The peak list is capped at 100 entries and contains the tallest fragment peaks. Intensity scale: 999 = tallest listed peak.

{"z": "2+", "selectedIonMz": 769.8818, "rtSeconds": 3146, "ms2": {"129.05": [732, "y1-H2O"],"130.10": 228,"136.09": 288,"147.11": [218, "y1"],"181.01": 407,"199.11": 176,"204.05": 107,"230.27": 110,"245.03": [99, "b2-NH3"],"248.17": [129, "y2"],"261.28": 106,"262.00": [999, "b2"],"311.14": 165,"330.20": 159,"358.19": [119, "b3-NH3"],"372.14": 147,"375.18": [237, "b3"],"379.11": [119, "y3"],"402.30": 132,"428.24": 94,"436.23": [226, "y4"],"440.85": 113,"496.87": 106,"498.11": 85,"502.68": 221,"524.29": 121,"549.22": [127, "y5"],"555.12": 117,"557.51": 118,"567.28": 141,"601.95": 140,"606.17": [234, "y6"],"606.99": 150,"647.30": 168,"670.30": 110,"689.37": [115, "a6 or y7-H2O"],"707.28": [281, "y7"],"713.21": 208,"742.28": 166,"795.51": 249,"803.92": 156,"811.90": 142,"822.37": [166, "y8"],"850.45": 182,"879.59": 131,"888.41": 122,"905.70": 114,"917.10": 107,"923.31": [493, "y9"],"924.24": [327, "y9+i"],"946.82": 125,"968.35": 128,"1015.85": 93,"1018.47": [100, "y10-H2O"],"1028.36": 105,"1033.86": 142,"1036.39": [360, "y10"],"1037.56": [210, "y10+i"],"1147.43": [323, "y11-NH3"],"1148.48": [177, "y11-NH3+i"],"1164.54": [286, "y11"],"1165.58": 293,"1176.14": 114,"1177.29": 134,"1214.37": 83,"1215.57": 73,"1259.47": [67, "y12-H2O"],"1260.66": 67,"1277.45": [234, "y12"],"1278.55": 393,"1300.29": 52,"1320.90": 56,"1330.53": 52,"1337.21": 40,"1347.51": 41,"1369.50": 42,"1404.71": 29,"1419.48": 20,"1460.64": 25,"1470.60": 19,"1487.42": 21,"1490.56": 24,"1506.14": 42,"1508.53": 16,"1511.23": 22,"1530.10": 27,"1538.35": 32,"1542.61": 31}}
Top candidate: NM[+15.9949]LQITDTGIGMTK
ID confidence: 99%
Not ruled out: none close
Mods: oxidation on M2
Molecular formula: C63H111N17O23S2
Calculated mass: 1537.7480 Da
Precursor mass error: +0.7 ppm
Bonds covered: 12 of 13
Measured neutral mass: 1537.749 Da
Order not shown by the fragments: N1-M2

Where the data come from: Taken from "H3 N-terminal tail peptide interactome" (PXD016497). The sample under study is from Xenopus laevis. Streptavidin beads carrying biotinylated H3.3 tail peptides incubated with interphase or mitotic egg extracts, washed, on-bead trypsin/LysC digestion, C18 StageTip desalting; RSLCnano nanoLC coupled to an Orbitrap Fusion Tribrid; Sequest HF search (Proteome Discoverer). Sample conditions: material: egg extract; extract: biotinylated H3.3 N-terminal tail peptide pull-down, streptavidin beads. Proteins were proteolysed with trypsin. Fragmentation was carried out by HCD. Expect fragment mass errors of up to 0.5 m/z.